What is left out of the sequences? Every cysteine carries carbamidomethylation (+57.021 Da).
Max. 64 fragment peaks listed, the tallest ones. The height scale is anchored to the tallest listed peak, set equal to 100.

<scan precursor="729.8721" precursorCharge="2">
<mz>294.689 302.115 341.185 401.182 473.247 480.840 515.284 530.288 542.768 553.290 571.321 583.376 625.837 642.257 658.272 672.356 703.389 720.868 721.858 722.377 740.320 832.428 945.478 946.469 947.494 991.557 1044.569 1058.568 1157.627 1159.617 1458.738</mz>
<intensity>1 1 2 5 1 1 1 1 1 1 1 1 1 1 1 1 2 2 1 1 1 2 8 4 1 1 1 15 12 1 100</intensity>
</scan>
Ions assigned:
* 1458.738 = precursor
* 1058.568 = y8
* 1157.627 = y9
* 945.478 = y7
* 401.182 = b3
* 720.868 = precursor-H2O++
* 473.247 = y7++
* 302.115 = b2
* 740.320 = b6-NH3
* 672.356 = y10++
Call: DWVLNEFK[hydroxyisobutyryl]HGK
Match probability: 35%
Observed mass: 1457.730 Da

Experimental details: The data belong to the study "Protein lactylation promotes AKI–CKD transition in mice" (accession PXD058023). The origin of the sample is Mus musculus. The sample: material: kidney. Enzymatic digestion was performed using trypsin. The measurements were made on timsTOF Pro. The peak lists were processed by MaxQuant, which moves fragments of known charge to their 1+ m/z.